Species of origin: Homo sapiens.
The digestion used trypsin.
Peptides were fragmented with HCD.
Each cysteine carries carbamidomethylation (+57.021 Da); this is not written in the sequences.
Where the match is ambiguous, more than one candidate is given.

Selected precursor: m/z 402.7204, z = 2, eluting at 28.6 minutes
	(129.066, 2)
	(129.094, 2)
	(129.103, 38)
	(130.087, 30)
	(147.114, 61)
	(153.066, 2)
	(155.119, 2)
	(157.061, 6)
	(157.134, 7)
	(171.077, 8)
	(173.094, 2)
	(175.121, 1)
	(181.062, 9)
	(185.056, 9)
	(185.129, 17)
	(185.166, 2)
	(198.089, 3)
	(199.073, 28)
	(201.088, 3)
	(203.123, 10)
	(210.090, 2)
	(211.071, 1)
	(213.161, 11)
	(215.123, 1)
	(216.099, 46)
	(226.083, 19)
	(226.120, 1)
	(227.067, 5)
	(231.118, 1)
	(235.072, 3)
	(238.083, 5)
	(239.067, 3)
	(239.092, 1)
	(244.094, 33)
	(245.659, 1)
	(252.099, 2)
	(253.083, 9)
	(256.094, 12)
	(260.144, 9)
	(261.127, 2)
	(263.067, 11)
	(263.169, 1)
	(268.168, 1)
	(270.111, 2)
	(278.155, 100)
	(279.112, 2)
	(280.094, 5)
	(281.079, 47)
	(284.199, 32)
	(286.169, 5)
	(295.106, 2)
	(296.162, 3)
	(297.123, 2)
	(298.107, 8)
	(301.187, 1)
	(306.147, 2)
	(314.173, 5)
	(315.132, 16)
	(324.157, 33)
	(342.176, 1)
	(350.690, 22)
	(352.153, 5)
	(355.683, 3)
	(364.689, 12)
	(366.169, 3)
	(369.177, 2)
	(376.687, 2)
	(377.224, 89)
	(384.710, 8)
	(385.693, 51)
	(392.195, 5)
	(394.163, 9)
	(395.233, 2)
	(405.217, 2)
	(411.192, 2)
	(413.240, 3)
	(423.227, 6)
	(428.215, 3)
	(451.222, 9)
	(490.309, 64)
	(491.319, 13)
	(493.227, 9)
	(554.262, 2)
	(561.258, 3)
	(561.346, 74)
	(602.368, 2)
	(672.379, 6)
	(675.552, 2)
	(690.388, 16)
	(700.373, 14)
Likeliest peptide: NEAIVMK (99%)
PTMs: none; Calculated mass: 803.4211 Da; Error: +6.4 ppm; Protein's organism: Homo sapiens; Stretches of unproven order: none
Assignments: [(147.114, "y1+ +K"), (278.155, "y2+ +M"), (377.224, "y3+ +V"), (490.309, "y4+ +I"), (245.659, "y4++"), (561.346, "y5+ +A"), (690.388, "y6+ +E"), (244.094, "b2+ +NE"), (315.132, "b3+ +A"), (428.215, "b4+ +I"), (129.103, "y1-H2O+"), (130.087, "y1-NH3+"), (260.144, "y2-H2O+"), (261.127, "y2-NH3+"), (672.379, "y6-H2O+"), (226.083, "b2-H2O+"), (227.067, "b2-NH3+"), (297.123, "b3-H2O+"), (298.107, "b3-NH3+"), (411.192, "b4-NH3+"), (216.099, "a2+"), (157.134, "internal AI-CO"), (173.094, "internal EA-CO"), (185.129, "internal AI"), (185.166, "internal IV-CO"), (201.088, "internal EA"), (203.123, "internal VM-CO"), (213.161, "internal IV"), (231.118, "internal VM"), (284.199, "internal AIV"), (296.162, "internal EAI-H2O"), (314.173, "internal EAI"), (413.240, "internal EAIV")]